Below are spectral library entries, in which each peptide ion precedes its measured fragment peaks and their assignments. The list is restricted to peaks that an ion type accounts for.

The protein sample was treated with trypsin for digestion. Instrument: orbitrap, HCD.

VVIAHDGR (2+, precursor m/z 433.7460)
171.1492;74 a2,
175.1190;8 y1,
199.1442;47 b2,
232.1407;29 y2,
242.6169;26 y4++,
278.1366;18 y5++,
312.2268;6 b3,
334.6773;46 y6++,
347.1682;11 y3,
384.2125;19 y7++,
484.2249;28 y4,
555.2634;73 y5,
668.3470;100 y6,
767.4189;10 y7
Conf.: near certain

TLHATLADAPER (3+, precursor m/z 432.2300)
175.1187;38 y1,
201.1114;46 y3++,
352.1966;22 b3,
401.2138;100 y3,
423.2368;27 b4,
472.2513;64 y4,
587.2771;74 y5,
619.3538;22 b6-H2O,
823.4363;26 b8
Conf.: near certain

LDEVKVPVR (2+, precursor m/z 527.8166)
102.0551;23 imm(E),
112.0869;3 imm(R-NH3),
158.0918;4 y1-NH3,
169.1330;11 internal VP-CO,
175.1189;45 y1,
197.1283;13 internal VP,
201.1231;40 a2,
217.0830;4 internal DE-CO,
228.1702;12 internal VK,
229.1176;77 b2,
245.0770;26 internal DE,
299.7043;9 y5++,
330.1653;5 a3,
344.1433;3 internal DEV,
349.2379;12 y6++,
354.2134;15 y3-NH3,
358.1598;60 b3,
371.2394;77 y3,
404.7547;23 y7-H2O++,
413.7602;15 y7++,
429.2328;3 a4,
457.2281;3 b4,
470.3075;69 y4,
471.2681;36 y8++,
518.8115;8 parent-H2O++,
598.4025;100 y5,
697.4720;36 y6,
826.5150;27 y7,
941.5387;22 y8
Conf.: near certain

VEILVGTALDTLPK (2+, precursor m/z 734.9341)
129.1025;44 y1-H2O,
130.0857;18 y1-NH3,
147.1131;24 y1,
201.1237;34 a2,
229.1183;100 b2,
244.1654;30 y2,
342.2026;78 b3,
427.2898;19 a4,
455.2880;32 b4,
757.4410;17 y7,
915.5187;95 y9,
1014.5837;43 y10,
1127.6656;30 y11
Conf.: near certain

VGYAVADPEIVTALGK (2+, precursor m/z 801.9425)
129.1024;25 a2,
130.0876;11 y1-NH3,
136.0759;100 imm(Y),
147.1131;15 y1,
171.1130;11 internal AV,
183.1136;8 internal VT-H2O,
201.1242;14 internal VT,
204.1344;11 y2,
227.1029;9 internal PE,
292.1293;33 internal GYA,
320.1613;39 b3,
363.2047;25 a4,
388.2558;13 y4,
391.1963;67 b4,
439.2578;9 internal PEIV,
455.2141;10 internal DPEI,
464.2811;11 y9++,
489.3028;24 y5,
561.3052;12 b6,
588.3723;15 y6,
927.5525;96 y9,
1042.5862;50 y10,
1113.6176;93 y11,
1212.6844;35 y12
Conf.: near certain